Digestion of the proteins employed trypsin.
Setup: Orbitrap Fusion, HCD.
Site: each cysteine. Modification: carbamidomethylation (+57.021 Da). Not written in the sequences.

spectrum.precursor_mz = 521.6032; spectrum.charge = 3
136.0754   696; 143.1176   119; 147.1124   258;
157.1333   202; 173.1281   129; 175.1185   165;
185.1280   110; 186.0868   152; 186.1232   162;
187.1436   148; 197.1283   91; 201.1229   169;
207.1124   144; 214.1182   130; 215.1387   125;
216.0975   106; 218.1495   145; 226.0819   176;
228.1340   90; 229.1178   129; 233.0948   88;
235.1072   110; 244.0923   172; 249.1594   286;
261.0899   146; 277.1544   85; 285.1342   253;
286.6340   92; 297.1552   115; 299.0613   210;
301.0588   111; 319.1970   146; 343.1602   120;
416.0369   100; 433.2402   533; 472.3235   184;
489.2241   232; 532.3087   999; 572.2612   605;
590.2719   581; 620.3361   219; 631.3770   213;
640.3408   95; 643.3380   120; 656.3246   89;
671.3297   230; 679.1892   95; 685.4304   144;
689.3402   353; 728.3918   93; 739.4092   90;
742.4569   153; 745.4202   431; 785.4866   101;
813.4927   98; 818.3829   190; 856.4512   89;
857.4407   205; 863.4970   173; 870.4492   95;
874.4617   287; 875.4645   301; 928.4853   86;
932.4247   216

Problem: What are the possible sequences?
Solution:
1) HFGFTVENVVNTAK (almost certain, 99%)

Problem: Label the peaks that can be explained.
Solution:
ion	m/z
y1 +K	147.1124
y2 +A	218.1495
y3 +T	319.1970
y4 +N	433.2402
y5 +V	532.3087
y6 +V	631.3770
y7 +N	745.4202
y8 +E	874.4617
b2 +HF	285.1342
b4 +GF	489.2241
b5 +T	590.2719
b6 +V	689.3402
b7 +E	818.3829
b8 +N	932.4247
y2-NH3	201.1229
y7-NH3	728.3918
y8-H2O	856.4512
y8-NH3	857.4407
b5-H2O	572.2612
b5-H2O²⁺	286.6340
b6-H2O	671.3297
internal NV-CO	186.1232
internal NV	214.1182
internal NT	216.0975
internal EN-H2O	226.0819
internal VE	229.1178
internal EN	244.0923
internal VEN	343.1602
y8+i	875.4645

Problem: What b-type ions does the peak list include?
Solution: b2, b4, b5, b6, b7 and b8.

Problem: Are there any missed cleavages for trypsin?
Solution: No.

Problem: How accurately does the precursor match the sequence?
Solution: Using the theoretical m/z of 521.6036, one obtains an error of -0.7 ppm.